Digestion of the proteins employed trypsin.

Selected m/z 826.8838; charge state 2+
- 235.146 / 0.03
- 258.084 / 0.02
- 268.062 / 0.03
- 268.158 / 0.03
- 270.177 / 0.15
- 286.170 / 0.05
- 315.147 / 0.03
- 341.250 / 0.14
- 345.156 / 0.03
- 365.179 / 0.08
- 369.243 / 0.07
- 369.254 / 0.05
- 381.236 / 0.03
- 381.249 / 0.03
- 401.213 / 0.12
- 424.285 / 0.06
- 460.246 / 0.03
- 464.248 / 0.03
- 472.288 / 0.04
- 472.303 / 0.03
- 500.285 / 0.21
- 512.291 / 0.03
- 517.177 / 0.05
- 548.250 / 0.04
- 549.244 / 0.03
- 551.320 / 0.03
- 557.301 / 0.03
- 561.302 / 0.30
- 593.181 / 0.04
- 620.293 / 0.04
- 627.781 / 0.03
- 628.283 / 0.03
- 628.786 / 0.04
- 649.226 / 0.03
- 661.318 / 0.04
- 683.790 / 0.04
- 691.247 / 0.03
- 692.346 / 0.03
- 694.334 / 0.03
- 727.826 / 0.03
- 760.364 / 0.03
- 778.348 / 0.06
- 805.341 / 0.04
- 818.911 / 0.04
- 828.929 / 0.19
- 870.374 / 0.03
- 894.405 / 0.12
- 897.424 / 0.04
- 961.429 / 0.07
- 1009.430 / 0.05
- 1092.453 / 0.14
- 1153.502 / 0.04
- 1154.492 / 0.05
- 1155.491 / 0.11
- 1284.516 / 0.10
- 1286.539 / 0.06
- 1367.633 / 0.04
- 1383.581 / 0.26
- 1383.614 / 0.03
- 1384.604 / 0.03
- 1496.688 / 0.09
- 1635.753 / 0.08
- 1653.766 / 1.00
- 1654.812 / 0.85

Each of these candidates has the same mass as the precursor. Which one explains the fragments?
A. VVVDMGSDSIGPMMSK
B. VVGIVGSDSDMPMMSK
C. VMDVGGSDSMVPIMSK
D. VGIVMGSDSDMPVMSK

The answer is D.

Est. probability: 99%
Peak identities: b3 at 270.177 | a4 at 341.250 | y3 at 365.179 | b4 at 369.254 | y4 at 464.248 | a5 at 472.288 | b5 at 500.285 | b6 at 557.301 | y5 at 561.302 | y13-NH3^2 at 683.790 | y6 at 692.346 | y8 at 894.405 | b10 at 961.429 | y9 at 1009.430 | b11 at 1092.453 | y11 at 1153.502 | y12 at 1284.516 | y13 at 1383.581 | y14 at 1496.688